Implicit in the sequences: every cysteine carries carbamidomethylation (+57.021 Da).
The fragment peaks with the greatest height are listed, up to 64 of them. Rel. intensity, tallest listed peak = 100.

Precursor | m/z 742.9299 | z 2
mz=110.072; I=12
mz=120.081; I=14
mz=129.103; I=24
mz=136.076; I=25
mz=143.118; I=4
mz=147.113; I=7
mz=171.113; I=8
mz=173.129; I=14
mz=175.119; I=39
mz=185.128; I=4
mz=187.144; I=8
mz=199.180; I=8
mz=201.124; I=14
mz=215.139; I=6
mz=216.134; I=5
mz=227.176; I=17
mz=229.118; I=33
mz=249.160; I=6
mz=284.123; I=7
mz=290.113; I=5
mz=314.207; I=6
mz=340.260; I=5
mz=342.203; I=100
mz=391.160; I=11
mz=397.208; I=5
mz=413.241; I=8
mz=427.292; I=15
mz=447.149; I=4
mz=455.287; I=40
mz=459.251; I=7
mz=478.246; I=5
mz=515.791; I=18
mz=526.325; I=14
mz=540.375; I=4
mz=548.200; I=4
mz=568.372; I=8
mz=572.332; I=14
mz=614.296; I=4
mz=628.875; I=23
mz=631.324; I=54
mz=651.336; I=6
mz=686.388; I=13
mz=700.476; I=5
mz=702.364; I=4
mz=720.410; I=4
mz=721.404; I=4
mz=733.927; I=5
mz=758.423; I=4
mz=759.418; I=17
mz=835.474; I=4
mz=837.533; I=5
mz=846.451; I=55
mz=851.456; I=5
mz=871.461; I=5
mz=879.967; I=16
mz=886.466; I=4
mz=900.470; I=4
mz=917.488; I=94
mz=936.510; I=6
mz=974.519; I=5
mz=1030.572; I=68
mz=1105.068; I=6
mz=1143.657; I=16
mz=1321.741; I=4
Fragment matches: 175.119: y1, 185.128: LA internal, 199.180: LL-CO internal, 201.124: a2, 216.134: SK internal, 227.176: LL internal, 229.118: b2, 314.207: a3, 340.260: LLL internal, 342.203: b3, 427.292: a4, 455.287: b4, 459.251: y8++, 515.791: y9++, 540.375: a5, 568.372: b5, 572.332: y10++, 614.296: y5-NH3, 628.875: y11++, 631.324: y5, 686.388: y12++, 733.927: p-H2O++, 759.418: y6, 846.451: y7, 900.470: y8-NH3, 917.488: y8, 1030.572: y9, 1143.657: y10
ID: IDLLLASKPLMDR (prob. 99%)
Modified residues: none
Elemental formula: C66H117N17O19S
Calculated mass: 1483.8432 Da
Mass error: +1.4 ppm
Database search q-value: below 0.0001
Measured neutral mass: 1483.845 Da

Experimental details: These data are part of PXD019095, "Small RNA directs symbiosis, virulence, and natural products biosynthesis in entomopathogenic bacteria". Taxon: Photorhabdus laumondii. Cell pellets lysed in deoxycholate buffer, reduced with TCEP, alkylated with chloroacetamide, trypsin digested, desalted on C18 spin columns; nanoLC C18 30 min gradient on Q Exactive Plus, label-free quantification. enzyme=trypsin.